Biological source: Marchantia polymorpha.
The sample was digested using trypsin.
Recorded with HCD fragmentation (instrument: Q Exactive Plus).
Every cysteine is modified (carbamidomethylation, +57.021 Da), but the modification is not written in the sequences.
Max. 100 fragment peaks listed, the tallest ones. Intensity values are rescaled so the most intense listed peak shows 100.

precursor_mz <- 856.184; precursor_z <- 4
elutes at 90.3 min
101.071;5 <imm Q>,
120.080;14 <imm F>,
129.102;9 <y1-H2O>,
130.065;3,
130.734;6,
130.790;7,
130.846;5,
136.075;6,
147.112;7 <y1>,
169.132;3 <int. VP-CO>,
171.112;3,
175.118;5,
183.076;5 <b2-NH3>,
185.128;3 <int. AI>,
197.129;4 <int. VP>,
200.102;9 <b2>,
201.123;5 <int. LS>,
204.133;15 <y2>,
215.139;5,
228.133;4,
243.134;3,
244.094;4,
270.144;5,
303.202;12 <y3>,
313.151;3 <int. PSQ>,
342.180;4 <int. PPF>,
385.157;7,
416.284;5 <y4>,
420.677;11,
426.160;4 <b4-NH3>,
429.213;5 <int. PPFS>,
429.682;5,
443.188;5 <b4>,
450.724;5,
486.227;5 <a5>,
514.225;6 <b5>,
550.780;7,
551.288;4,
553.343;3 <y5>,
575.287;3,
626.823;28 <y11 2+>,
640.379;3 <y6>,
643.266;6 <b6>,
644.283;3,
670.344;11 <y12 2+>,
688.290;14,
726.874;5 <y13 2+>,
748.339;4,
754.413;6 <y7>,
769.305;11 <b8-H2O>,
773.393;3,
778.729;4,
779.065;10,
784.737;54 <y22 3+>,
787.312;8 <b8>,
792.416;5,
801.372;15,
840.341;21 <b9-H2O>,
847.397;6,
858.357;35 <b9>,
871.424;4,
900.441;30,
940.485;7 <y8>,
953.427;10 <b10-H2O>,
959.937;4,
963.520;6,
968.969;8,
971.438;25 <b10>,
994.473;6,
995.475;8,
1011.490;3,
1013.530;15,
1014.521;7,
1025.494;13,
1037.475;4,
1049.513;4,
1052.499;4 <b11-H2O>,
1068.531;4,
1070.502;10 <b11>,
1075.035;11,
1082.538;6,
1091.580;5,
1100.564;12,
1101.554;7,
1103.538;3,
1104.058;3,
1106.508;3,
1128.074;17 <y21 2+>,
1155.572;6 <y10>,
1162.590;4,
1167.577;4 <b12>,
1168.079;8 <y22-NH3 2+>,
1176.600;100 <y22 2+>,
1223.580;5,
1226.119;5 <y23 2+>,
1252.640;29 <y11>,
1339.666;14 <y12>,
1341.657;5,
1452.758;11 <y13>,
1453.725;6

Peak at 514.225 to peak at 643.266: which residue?
Observed 129.041, residue mass 129.043, matched to glutamate (E).

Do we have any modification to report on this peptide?
None to report.

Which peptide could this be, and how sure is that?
{"AQQDAEGSAIVPPFSGSDLVLSPSQWNSHIVGK": 0.99}

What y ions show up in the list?
y1, y2, y3, y4, y5, y6, y7, y8, y10, y11, y12, y13, y21, y22 and y23.

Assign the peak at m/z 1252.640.
The peak at m/z 1252.640 is y11: the last 11 residues (PSQWNSHIVGK), charge 1+.